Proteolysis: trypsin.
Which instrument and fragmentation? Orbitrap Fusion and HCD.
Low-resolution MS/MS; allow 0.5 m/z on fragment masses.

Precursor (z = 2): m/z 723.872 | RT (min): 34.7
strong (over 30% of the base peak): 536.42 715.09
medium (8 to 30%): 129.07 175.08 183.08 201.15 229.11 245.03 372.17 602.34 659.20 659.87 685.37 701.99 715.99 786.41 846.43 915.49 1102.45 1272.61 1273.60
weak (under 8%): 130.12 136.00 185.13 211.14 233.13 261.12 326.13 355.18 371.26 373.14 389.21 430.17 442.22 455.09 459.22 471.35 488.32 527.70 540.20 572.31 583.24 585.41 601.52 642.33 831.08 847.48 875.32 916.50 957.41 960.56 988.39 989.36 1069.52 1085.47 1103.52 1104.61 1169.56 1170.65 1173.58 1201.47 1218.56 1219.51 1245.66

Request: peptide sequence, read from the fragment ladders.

The precursor has m/z 723.872 and charge 2+, which gives a neutral mass of 1445.729 Da.

The y ladder begins at 19.018 (water plus a proton) and is read from the C-terminus:
y1 175.08: +156.06 = R
y ion 459.22: +284.14 = tentatively F + H, or H + M(+15.99), or K/Q + R, order unknown
y ion 572.31: +113.09 = L/I
y ion 685.37: +113.06 = L/I
y ion 786.41: +101.04 = T
y ion 915.49: +129.08 = E
From the final y ion to the full peptide (MH+): 531.25 = unidentified residues

b series | from N-terminus | start H+ (1.007):
b2 261.12: +260.11 = tentatively E + M, or F + L/I, or L/I + M(+15.99), or P + Y, order unknown
b ion 875.32: +614.20 = unidentified residues
b ion 988.39: +113.07 = L/I
b ion 1102.45: +114.06 = N
b ion 1201.47: +99.02 = V
b ion 1272.61: +71.14 = A
From the end of the b ladder to the whole peptide (MH+, less water): 156.12 = R

Given the precursor mass, the b ion at 261.12 and the y ion at 915.49 break bonds that are 271.13 apart: tentatively D + R, order unknown

The steps fix <260.11><271.13>ETLLNVAR, where a mass stands for residues that they leave open. L = Leu or Ile.

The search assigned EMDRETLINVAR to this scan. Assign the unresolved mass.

260.11 = EM (calculated 260.083)
271.13 = DR (calculated 271.128)
Total: 1445.730 Da calculated, 1445.729 Da from the precursor.

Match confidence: almost certain
What each peak is: 715.09 parent-H2O^2+, 536.42 y9^2+, 175.08 y1, 659.20 y11^2+, 229.11 y2-NH3, 915.49 y8, 786.41 y7, 1102.45 b9, 1272.61 b11, 685.37 y6, 1273.60 b11 M+1, 261.12 b2, 459.22 y4, 875.32 b7, 988.39 b8, 233.13 a2, 572.31 y5, 1103.52 b9 M+1, 916.50 y8 M+1, 1169.56 y10-NH3, 989.36 b8 M+1, 442.22 y4-NH3, 1173.58 a10, 1201.47 b10, 1170.65 y10-NH3 M+1, 1085.47 b9-NH3